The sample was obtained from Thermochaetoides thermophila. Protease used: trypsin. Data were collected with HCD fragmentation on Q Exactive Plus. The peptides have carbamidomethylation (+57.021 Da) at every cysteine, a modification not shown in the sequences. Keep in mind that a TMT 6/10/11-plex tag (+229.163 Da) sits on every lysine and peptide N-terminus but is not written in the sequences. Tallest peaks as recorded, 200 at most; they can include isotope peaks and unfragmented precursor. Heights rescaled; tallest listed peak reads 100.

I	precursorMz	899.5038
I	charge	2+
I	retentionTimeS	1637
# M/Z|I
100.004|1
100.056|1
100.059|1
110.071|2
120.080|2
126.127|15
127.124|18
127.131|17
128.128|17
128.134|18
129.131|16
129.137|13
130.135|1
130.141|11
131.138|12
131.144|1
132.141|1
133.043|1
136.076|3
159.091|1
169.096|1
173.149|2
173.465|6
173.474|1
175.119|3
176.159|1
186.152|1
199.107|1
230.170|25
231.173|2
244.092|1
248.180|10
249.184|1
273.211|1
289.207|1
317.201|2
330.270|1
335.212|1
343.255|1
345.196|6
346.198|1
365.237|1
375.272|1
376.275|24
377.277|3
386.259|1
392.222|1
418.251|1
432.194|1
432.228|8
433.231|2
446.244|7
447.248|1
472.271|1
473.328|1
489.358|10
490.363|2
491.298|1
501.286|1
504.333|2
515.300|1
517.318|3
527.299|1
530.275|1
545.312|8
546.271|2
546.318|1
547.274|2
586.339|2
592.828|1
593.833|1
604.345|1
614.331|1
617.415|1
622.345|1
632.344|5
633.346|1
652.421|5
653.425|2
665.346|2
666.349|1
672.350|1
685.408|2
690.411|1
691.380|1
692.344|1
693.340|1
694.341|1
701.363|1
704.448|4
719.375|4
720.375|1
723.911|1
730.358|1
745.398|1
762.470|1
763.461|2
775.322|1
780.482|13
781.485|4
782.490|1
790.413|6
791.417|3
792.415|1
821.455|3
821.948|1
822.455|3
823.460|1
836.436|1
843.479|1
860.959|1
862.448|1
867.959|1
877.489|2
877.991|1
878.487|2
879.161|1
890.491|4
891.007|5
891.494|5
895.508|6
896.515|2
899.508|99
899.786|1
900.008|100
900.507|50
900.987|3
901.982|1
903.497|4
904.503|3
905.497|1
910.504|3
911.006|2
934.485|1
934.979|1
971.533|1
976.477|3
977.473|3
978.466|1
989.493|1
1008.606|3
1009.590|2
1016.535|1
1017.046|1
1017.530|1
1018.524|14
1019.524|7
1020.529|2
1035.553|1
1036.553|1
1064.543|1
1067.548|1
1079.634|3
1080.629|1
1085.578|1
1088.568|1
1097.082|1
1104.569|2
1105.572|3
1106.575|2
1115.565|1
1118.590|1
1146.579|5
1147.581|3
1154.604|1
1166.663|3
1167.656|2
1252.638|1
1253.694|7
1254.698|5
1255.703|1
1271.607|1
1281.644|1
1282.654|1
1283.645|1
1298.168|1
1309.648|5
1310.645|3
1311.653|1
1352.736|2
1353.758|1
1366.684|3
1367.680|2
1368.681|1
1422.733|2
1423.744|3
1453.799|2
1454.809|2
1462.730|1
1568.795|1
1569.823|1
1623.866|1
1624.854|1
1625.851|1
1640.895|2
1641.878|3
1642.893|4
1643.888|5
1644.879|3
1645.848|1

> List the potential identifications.
DTVSSALDQYIK
Assignment confidence: 0.99

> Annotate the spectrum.
tag reporter at 126.127 | tag reporter at 127.124 | tag reporter at 127.131 | tag reporter at 128.128 | tag reporter at 128.134 | tag reporter at 129.131 | tag reporter at 129.137 | tag reporter at 130.135 | tag reporter at 130.141 | tag reporter at 131.138 | tag reporter at 131.144 | tag reporter isotope at 132.141 | imm Y at 136.076 | intact tag at 230.170 | intact tag isotope at 231.173 | internal-DQ at 244.092 | a1+ at 317.201 | b1+ at 345.196 | b1+ isotope at 346.198 | y1+ at 376.275 | y1+ isotope at 377.277 | a2+ at 418.251 | b2+ at 446.244 | b2+ isotope at 447.248 | y2+ at 489.358 | y2+ isotope at 490.363 | a3+ at 517.318 | b3-H2O+ at 527.299 | b3+ at 545.312 | b3+ isotope at 546.318 | a4+ at 604.345 | b4-H2O+ at 614.331 | b4+ at 632.344 | b4+ isotope at 633.346 | y3+ at 652.421 | y3+ isotope at 653.425 | a5+ at 691.380 | b5-H2O+ at 701.363 | b5+ at 719.375 | b5+ isotope at 720.375 | y4-H2O+ at 762.470 | y4-NH3+ at 763.461 | y4+ at 780.482 | y4+ isotope at 781.485 | y4+ 2nd isotope at 782.490 | b6+ at 790.413 | b6+ isotope at 791.417 | b6+ 2nd isotope at 792.415 | y5-H2O+ at 877.489 | y5-H2O+ isotope at 878.487 | precursor-H2O++ at 890.491 | y5+ at 895.508 | y5+ isotope at 896.515 | precursor++ at 899.508 | precursor++ isotope at 900.008 | precursor++ 2nd isotope at 900.507 | b7+ at 903.497 | b7+ isotope at 904.503 | b8+ at 1018.524 | b8+ isotope at 1019.524 | b8+ 2nd isotope at 1020.529 | y7+ at 1079.634 | y7+ isotope at 1080.629 | a9+ at 1118.590 | b9+ at 1146.579 | b9+ isotope at 1147.581 | y8+ at 1166.663 | y8+ isotope at 1167.656 | y9+ at 1253.694 | y9+ isotope at 1254.698 | y9+ 2nd isotope at 1255.703 | a10+ at 1281.644 | a10+ isotope at 1282.654 | b10+ at 1309.648 | b10+ isotope at 1310.645 | b10+ 2nd isotope at 1311.653 | b11+ at 1422.733 | b11+ isotope at 1423.744 | y11+ at 1453.799 | y11+ isotope at 1454.809

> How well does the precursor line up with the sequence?
The calculated m/z is 899.5036, so the error is +0.3 ppm.

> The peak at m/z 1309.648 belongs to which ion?
The identity of the m/z 1309.648 peak is b10+: the first 10 residues (DTVSSALDQY), charge 1+.

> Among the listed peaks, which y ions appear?
y1, y2, y3, y4, y5, y7, y8, y9 and y11.

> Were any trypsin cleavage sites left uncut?
Zero.